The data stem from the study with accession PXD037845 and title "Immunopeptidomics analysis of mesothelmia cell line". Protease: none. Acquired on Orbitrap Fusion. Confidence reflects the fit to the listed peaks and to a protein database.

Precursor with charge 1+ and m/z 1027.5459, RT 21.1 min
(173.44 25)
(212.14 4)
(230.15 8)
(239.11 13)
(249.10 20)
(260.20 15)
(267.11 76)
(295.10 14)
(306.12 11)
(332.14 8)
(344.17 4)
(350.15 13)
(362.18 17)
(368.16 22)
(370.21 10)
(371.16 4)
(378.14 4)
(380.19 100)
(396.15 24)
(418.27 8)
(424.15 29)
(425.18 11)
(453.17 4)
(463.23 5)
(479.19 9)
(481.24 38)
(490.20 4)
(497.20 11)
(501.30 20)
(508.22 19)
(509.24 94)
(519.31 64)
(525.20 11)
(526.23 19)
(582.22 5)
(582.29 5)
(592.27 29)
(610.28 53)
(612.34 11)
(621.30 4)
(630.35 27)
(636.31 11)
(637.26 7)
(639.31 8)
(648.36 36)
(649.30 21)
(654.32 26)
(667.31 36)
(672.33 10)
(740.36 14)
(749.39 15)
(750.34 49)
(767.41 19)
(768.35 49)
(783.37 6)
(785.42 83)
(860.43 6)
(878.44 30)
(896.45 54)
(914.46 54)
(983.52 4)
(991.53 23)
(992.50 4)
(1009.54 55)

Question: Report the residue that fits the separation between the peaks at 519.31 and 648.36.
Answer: With a residue mass of 129.04, glutamate (E) matches the gap of 129.05.

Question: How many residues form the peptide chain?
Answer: Its length is 9 residues.

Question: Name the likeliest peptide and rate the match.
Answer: IEHETGTKI
Confidence in the match: 0.99

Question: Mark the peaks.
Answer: 380.19 b3, 509.24 b4, 785.42 y7, 267.11 internal EH, 519.31 y5, 1009.54 parent-H2O, 896.45 b8, 914.46 y8, 610.28 b5, 768.35 b7, 750.34 b7-H2O, 481.24 a4, 648.36 y6, 667.31 b6, 878.44 b8-H2O, 592.27 b5-H2O, 630.35 y6-H2O, 396.15 internal EHE, 368.16 internal HET, 649.30 b6-H2O, 501.30 y5-H2O, 249.10 internal EH-H2O, 767.41 y7-H2O, 260.20 y2, 740.36 a7, 239.11 internal EH-CO, 350.15 internal HET-H2O, 497.20 internal EHET, 425.18 internal HETG, 230.15 internal TK, 418.27 y4, 639.31 a6, 582.29 a5, 212.14 internal TK-H2O, 378.14 internal EHE-H2O